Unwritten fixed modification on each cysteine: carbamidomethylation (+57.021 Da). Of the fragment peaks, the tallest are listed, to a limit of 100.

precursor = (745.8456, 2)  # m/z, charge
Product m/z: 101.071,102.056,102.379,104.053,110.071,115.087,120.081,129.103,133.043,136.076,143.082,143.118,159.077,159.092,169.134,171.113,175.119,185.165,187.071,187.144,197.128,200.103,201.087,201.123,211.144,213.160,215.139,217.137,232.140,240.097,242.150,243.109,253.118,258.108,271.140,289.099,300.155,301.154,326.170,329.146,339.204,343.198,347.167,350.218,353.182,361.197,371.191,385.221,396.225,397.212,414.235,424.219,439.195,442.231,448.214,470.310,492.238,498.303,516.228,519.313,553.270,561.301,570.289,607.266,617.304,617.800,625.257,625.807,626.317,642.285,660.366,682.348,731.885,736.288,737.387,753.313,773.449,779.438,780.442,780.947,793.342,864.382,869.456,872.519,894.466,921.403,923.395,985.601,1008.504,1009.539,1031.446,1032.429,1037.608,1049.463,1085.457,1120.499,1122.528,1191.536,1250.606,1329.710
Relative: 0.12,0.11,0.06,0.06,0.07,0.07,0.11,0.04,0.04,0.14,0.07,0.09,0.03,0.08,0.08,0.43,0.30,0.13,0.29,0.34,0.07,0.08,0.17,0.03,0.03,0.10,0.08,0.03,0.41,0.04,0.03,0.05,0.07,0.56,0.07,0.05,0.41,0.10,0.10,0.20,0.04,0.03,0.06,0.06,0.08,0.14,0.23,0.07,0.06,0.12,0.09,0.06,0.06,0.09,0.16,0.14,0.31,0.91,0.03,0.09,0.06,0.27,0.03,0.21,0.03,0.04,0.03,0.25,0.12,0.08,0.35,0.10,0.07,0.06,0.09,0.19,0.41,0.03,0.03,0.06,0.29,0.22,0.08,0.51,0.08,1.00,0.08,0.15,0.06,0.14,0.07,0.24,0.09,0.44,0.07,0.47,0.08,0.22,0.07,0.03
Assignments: 175.119 = y1; 361.197 = y2; 492.238 = y3; 607.266 = y4; 793.342 = y5; 864.382 = y6; 921.403 = y7; 1049.463 = y8; 1120.499 = y9; 1191.536 = y10; 171.113 = b2; 300.155 = b3; 371.191 = b4; 442.231 = b5; 570.289 = b6; 1031.446 = y8-H2O; 1032.429 = y8-NH3; 516.228 = y8-H2O(2+); 353.182 = b4-H2O; 424.219 = b5-H2O; 143.118 = a2; 343.198 = a4; 414.235 = a5; 240.097 = internal GEA-H2O; 258.108 = internal GEA; 271.140 = internal AAQ; 329.146 = internal GEAA; 101.071 = Q immonium; 102.056 = E immonium; 104.053 = M immonium; 159.092 = W immonium
Leading candidate: LGEAAQGAWDMWR (99%)
PTMs: none
Calculated mass: 1489.6772 Da
Explained intensity: 45%
Backbone bonds with an ion: 11 of 12
Measured neutral mass: 1489.677 Da
Residues the ladder does not order: L1-G2

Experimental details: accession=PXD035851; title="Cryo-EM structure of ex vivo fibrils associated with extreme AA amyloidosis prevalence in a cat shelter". Taxonomy: Felis catus. AA amyloid fibrils were extracted post-mortem from the kidney of a domestic short hair cat that died of renal failure in a shelter with high AA amyloidosis prevalence. The fibril extract was analysed by cryo-EM for structure and by LC-MS/MS to identify the fibril protein (serum amyloid A). There is a single proteomics run and no comparison groups. Sample details: strain: domestic short hair; material: kidney; health: AA amyloidosis with renal failure; setting: animal shelter. Proteins were digested with trypsin. Measured on Q Exactive (HCD).